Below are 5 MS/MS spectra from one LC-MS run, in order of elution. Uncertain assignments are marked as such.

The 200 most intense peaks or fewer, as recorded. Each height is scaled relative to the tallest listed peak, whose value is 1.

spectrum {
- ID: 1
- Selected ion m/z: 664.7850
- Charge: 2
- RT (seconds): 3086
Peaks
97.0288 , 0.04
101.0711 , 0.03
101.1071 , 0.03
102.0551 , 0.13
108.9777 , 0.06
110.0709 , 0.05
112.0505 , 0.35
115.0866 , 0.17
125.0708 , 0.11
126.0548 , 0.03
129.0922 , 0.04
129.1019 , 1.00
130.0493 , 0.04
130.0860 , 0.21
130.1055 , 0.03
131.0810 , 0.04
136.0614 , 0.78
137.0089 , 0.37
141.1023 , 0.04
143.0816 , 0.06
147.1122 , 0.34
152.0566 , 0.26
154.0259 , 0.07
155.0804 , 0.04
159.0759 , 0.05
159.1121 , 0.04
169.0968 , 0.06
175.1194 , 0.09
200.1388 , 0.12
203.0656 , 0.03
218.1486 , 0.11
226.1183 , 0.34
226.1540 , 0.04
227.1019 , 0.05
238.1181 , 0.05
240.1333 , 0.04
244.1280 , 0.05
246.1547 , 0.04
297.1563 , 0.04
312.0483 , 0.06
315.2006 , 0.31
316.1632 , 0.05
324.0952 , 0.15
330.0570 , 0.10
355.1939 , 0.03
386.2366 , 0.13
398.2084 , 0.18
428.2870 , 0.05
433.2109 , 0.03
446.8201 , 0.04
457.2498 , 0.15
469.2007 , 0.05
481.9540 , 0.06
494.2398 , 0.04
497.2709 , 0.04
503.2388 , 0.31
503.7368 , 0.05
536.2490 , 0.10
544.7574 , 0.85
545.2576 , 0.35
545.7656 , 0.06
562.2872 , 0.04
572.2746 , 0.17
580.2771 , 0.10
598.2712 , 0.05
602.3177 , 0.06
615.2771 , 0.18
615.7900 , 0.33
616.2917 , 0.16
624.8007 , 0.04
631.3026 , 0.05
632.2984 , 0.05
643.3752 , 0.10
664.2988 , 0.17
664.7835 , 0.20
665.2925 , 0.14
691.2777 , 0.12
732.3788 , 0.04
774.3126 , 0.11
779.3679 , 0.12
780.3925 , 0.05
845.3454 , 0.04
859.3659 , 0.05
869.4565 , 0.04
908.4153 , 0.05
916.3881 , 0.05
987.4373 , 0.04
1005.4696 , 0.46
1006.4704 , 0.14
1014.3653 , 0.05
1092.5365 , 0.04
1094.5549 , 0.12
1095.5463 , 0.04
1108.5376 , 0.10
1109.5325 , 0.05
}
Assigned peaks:
| m/z | ion |
|---|---|
| 147.1122 | y1 |
| 218.1486 | y2 |
| 315.2006 | y3 |
| 428.2870 | y4 |
| 779.3679 | y7 |
| 908.4153 | y8 |
| 1005.4696 | y9 |
| 503.2388 | y9^2+ |
| 1014.3653 | b8 |
| 129.1019 | y1-18 |
| 130.0860 | y1-17 |
| 200.1388 | y2-18 |
| 987.4373 | y9-18 |
| 494.2398 | y9-18^2+ |
| 572.2746 | y10-18^2+ |
| 916.3881 | b8-98 |
| 615.7900 | p-98^2+ |
| 664.7835 | p^2+ |
| 101.1071 | immonium K |
| 102.0551 | immonium E |
| 130.1055 | y1-18 isotope |
| 503.7368 | y9^2+ isotope |
| 616.2917 | p-98^2+ isotope |
| 1006.4704 | y9 isotope |
Plausible peptides:
1. S[+79.9663]RPEPSS[+79.9663]LPAK (confidence 0.35)
2. S[+79.9663]RPEPS[+79.9663]SLPAK (confidence 0.35)

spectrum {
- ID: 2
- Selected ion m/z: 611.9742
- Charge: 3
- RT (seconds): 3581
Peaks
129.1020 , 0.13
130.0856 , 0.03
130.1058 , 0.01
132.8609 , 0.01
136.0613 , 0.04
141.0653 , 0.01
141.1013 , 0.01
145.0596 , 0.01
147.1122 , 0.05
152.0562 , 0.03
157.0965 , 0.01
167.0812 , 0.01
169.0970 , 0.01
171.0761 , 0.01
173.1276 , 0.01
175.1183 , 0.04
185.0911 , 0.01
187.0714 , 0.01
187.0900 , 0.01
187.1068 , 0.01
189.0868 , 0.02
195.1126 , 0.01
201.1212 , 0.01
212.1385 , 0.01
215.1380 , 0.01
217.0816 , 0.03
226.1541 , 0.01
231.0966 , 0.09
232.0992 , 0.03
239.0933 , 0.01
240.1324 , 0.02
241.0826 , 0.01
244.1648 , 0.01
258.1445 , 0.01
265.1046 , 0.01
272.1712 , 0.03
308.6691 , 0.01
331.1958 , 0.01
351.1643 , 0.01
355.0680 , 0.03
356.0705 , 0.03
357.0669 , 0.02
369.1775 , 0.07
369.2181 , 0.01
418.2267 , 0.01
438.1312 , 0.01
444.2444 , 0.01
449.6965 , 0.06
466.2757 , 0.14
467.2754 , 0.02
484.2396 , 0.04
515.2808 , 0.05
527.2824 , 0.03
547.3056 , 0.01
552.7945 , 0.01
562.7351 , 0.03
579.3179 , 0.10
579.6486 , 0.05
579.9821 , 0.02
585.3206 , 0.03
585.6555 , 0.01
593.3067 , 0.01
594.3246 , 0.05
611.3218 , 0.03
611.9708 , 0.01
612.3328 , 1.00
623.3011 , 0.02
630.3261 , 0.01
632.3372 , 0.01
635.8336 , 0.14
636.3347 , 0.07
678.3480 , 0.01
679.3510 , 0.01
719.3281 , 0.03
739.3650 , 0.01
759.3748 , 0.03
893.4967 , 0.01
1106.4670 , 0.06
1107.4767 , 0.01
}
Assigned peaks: no ion series assigned
Plausible peptides: unassigned

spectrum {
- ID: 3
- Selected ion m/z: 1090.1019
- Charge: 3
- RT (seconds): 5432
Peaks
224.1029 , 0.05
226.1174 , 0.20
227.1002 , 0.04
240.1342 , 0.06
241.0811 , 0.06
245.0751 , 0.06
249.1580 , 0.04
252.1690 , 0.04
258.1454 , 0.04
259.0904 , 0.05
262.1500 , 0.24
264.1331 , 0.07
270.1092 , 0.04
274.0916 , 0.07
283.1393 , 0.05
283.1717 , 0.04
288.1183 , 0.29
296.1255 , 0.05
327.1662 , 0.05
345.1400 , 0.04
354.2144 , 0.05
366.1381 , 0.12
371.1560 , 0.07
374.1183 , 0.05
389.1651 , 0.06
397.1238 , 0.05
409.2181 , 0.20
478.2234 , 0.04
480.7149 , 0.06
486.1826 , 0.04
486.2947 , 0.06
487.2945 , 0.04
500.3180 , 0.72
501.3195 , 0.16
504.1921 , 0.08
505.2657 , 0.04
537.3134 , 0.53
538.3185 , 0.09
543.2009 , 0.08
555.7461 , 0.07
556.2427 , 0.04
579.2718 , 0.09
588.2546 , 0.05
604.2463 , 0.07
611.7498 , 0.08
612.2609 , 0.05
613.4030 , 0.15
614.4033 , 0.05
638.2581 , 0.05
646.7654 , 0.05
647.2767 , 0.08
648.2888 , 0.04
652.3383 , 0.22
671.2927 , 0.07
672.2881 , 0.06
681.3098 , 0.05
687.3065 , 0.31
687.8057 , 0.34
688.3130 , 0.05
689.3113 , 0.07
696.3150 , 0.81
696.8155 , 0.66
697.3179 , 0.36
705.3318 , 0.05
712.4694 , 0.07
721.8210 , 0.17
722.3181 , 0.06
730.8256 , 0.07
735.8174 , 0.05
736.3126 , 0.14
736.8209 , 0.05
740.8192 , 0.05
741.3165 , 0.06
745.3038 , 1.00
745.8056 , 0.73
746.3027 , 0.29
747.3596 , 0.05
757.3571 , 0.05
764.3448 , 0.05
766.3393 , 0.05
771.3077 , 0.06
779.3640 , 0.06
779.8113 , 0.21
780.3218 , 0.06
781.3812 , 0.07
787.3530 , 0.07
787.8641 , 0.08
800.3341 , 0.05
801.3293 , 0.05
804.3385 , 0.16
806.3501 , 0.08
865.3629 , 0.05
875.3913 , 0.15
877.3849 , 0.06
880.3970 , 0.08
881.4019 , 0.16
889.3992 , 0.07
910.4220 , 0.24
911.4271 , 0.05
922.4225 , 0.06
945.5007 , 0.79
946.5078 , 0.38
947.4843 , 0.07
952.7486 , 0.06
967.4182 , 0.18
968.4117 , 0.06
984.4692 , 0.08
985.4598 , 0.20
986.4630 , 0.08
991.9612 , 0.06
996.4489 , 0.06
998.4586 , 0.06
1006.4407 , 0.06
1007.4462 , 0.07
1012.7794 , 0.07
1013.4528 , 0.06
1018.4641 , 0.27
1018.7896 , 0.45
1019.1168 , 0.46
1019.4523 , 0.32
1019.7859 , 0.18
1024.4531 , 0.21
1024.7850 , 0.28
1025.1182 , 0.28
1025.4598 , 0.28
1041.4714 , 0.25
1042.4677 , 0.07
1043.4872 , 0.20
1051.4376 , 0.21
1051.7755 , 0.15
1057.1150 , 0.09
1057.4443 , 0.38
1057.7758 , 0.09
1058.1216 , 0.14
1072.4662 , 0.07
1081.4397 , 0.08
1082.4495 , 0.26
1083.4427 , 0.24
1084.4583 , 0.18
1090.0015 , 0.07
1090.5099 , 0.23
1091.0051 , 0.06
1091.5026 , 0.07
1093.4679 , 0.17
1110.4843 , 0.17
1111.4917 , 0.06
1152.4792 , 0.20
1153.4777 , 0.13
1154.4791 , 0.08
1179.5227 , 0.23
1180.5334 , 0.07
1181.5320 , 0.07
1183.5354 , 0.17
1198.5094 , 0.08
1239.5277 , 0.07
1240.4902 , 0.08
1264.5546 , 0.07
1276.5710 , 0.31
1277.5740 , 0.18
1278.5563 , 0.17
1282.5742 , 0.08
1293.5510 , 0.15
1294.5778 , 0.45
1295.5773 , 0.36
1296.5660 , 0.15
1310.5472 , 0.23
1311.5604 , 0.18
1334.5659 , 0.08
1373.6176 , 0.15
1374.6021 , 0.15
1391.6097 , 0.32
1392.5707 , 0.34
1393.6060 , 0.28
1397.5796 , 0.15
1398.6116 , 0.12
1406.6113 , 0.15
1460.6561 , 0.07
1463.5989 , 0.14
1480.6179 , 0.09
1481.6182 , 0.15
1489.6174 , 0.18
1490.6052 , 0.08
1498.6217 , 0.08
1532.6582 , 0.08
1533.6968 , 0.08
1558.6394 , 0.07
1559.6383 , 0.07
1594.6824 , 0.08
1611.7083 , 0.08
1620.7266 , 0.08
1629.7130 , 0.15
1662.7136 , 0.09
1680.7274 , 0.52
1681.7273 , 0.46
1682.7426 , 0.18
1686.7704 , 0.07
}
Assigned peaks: no ion series assigned
Plausible peptides: none found

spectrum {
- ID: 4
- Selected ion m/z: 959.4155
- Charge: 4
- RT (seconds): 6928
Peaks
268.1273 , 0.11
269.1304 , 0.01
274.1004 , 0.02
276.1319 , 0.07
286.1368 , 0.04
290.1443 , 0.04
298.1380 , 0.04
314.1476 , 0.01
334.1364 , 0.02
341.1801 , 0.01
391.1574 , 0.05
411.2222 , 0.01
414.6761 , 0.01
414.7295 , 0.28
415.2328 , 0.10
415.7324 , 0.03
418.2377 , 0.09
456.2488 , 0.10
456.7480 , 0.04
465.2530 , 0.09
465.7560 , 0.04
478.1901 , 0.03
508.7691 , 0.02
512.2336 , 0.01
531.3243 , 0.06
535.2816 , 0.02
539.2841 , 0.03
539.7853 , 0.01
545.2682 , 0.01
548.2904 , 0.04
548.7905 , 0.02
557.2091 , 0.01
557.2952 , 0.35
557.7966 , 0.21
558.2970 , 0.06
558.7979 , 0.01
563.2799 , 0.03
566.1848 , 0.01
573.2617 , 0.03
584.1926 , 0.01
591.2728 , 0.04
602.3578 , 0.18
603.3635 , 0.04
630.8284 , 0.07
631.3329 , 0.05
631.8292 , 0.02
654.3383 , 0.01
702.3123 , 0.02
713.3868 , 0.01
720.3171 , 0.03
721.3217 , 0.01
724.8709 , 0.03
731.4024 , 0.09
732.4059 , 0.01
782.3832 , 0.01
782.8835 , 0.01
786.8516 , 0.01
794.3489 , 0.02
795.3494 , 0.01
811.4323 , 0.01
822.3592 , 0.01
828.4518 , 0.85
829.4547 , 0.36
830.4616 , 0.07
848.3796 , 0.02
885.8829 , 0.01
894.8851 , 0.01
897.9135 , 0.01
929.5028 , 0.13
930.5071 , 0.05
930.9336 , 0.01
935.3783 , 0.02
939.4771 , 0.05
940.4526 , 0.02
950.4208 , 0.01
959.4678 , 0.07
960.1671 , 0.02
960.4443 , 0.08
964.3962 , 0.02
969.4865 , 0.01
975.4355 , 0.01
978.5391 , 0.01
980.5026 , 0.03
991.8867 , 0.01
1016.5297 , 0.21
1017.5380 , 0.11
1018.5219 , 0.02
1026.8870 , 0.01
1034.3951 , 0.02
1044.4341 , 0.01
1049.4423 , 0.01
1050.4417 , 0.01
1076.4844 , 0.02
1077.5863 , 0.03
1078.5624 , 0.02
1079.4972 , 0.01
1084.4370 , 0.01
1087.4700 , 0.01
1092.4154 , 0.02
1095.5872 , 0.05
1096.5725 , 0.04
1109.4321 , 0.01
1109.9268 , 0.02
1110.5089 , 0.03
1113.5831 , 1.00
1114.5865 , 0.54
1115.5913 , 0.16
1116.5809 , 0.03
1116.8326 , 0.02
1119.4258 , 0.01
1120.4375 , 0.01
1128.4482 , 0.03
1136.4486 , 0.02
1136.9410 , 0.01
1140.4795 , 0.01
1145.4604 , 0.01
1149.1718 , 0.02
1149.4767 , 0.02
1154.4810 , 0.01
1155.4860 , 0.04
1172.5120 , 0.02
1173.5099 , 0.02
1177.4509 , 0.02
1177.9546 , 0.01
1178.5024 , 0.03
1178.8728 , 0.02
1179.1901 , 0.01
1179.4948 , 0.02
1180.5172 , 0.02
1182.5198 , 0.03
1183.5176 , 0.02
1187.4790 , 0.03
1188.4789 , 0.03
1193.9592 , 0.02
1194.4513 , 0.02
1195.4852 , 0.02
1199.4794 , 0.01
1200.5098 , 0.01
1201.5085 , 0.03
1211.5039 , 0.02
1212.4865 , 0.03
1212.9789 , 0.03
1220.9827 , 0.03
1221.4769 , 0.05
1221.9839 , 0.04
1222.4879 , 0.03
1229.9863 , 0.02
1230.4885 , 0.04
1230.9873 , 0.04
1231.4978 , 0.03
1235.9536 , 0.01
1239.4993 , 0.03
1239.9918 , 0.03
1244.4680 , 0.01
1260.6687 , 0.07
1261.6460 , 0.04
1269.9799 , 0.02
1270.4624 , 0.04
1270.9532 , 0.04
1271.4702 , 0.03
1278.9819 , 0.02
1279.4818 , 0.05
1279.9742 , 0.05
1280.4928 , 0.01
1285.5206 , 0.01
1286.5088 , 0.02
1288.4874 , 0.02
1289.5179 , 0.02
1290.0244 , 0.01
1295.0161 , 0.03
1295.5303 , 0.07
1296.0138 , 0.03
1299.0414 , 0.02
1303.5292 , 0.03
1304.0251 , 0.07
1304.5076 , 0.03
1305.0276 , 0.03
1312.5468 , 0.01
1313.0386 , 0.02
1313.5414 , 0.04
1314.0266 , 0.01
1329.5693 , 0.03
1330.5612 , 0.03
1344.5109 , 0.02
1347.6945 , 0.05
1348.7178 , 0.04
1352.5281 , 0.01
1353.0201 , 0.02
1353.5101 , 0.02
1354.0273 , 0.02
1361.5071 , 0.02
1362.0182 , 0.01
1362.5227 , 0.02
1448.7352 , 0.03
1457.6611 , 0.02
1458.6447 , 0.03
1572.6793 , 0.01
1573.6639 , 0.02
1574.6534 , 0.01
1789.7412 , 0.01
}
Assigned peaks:
| m/z | ion |
|---|---|
| 290.1443 | y2 |
| 418.2377 | y3 |
| 531.3243 | y4 |
| 602.3578 | y5 |
| 731.4024 | y6 |
| 828.4518 | y7 |
| 414.7295 | y7^2+ |
| 929.5028 | y8 |
| 465.2530 | y8^2+ |
| 1016.5297 | y9 |
| 508.7691 | y9^2+ |
| 1113.5831 | y10 |
| 557.2952 | y10^2+ |
| 1260.6687 | y11 |
| 630.8284 | y11^2+ |
| 1347.6945 | y12 |
| 1448.7352 | y13 |
| 724.8709 | y13^2+ |
| 782.3832 | y14^2+ |
| 276.1319 | b3 |
| 391.1574 | b4 |
| 478.1901 | b5 |
| 591.2728 | b6 |
| 720.3171 | b7 |
| 848.3796 | b8 |
| 1200.5098 | b11 |
| 1329.5693 | b12 |
| 1457.6611 | b13 |
| 1572.6793 | b14 |
| 786.8516 | b14^2+ |
| 894.8851 | b16^2+ |
| 1136.4486 | b20^2+ |
| 1193.9592 | b21^2+ |
| 1244.4680 | b22^2+ |
| 1361.5071 | b24^2+ |
| 713.3868 | y6-18 |
| 811.4323 | y7-17 |
| 456.2488 | y8-18^2+ |
| 1095.5872 | y10-18 |
| 1096.5725 | y10-17 |
| 548.2904 | y10-18^2+ |
| 1140.4795 | y21-98^2+ |
| 1573.6639 | y28-98^2+ |
| 573.2617 | b6-18 |
| 702.3123 | b7-18 |
| 1182.5198 | b11-18 |
| 1312.5468 | b12-17 |
| 885.8829 | b16-18^2+ |
| 1195.4852 | b22-98^2+ |
| 1235.9536 | b22-17^2+ |
| 1278.9819 | b23-18^2+ |
| 1279.4818 | b23-17^2+ |
| 1352.5281 | b24-18^2+ |
| 1353.0201 | b24-17^2+ |
| 563.2799 | a6 |
| 268.1273 | internal PST-18 |
| 274.1004 | internal ADS |
| 286.1368 | internal PST |
| 298.1380 | internal PEA |
| 334.1364 | internal FAD |
| 411.2222 | internal PEAI |
| 512.2336 | internal PSTPE |
| 654.3383 | internal PEAIKD |
| 269.1304 | internal PST-18 isotope |
| 415.2328 | y7^2+ isotope |
| 415.7324 | y7^2+ 2nd isotope |
| 456.7480 | y8-18^2+ isotope |
| 465.7560 | y8^2+ isotope |
| 548.7905 | y10-18^2+ isotope |
| 557.7966 | y10^2+ isotope |
| 558.2970 | y10^2+ 2nd isotope |
| 558.7979 | y10^2+ 3rd isotope |
| 603.3635 | y5 isotope |
| 631.3329 | y11^2+ isotope |
| 631.8292 | y11^2+ 2nd isotope |
| 721.3217 | b7 isotope |
| 732.4059 | y6 isotope |
| 782.8835 | y14^2+ isotope |
| 829.4547 | y7 isotope |
| 830.4616 | y7 2nd isotope |
| 930.5071 | y8 isotope |
| 1017.5380 | y9 isotope |
| 1114.5865 | y10 isotope |
| 1115.5913 | y10 2nd isotope |
| 1136.9410 | b20^2+ isotope |
| 1183.5176 | b11-18 isotope |
| 1194.4513 | b21^2+ isotope |
| 1279.9742 | b23-17^2+ isotope |
| 1330.5612 | b12 isotope |
| 1353.5101 | b24-17^2+ isotope |
| 1362.0182 | b24^2+ isotope |
| 1362.5227 | b24^2+ 2nd isotope |
Plausible peptides:
1. GFADSLEQTNHEKDSES[+79.9663]SNDDTSFPSTPEAIKDR (confidence 0.30)
2. GFADSLEQTNHEKDS[+79.9663]ESSNDDTSFPSTPEAIKDR (confidence 0.30)
3. GFADSLEQTNHEKDSESS[+79.9663]NDDTSFPSTPEAIKDR (confidence 0.30)

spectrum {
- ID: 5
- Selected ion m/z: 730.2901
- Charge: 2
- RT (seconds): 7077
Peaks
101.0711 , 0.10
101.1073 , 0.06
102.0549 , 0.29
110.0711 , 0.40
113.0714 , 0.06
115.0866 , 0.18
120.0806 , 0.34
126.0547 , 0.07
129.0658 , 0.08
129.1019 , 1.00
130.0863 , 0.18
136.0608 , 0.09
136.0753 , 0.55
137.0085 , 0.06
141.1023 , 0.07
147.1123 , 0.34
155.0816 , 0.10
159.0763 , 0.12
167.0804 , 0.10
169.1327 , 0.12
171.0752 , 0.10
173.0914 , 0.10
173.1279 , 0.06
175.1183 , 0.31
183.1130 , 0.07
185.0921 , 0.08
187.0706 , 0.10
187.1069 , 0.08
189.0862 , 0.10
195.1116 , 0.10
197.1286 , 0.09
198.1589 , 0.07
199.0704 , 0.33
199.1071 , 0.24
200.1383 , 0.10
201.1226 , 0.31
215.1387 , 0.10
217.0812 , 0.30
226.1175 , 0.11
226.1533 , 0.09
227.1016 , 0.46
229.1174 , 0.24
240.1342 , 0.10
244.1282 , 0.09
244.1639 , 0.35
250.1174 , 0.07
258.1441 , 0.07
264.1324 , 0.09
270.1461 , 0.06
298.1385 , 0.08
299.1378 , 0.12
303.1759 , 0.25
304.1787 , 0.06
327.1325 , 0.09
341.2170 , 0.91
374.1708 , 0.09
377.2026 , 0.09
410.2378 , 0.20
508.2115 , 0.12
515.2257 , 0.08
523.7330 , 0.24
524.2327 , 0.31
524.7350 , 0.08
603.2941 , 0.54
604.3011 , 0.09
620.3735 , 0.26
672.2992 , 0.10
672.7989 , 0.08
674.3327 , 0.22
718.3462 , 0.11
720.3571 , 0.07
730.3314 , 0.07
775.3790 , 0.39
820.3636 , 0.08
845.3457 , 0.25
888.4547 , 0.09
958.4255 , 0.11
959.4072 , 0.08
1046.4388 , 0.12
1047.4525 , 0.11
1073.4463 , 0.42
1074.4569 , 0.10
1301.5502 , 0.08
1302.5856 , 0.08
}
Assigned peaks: no ion series assigned
Plausible peptides: none found

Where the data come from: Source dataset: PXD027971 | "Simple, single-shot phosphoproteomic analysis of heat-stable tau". Organisms in this study: Macaca mulatta and Rattus norvegicus. Recorded for this sample: material: dorsolateral prefrontal cortex; time: 19.5 years of age; age group: aged, low tau phosphorylation; extract: heat-stable fraction, TiO2 phosphopeptide enrichment. For digestion, trypsin was used. The peptides were measured on Q Exactive.